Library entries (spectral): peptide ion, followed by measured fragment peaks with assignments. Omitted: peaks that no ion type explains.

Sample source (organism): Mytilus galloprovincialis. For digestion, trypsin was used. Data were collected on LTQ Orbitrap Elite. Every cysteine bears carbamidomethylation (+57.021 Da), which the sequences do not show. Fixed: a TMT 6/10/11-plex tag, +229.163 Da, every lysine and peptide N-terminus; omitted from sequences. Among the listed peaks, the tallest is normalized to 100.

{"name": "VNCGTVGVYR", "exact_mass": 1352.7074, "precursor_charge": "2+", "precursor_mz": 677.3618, "mz_array": [136.076,158.093,175.119,230.170,301.245,321.156,329.238,332.104,433.150,443.284,477.246,494.272,593.342,603.313,632.343,660.335,733.388,743.375,751.411,761.380,860.446,911.443,917.470,988.546,1008.461,1016.542,1025.482], "intensity_array": [20,7,37,100,17,21,19,5,7,11,5,9,5,8,5,14,16,9,10,40,12,6,68,12,5,17,63], "annotation": ["imm(Y)","y1-NH3","y1","tag ion","a1","y2-NH3","b1","internal NCG","internal NCGT","b2","y4-NH3","y4","y5","b3","a4","b4","a5","b5-H2O","y7","b5","b6","y8","b7","a8","y9-NH3","b8","y9"]}
How sure: 99%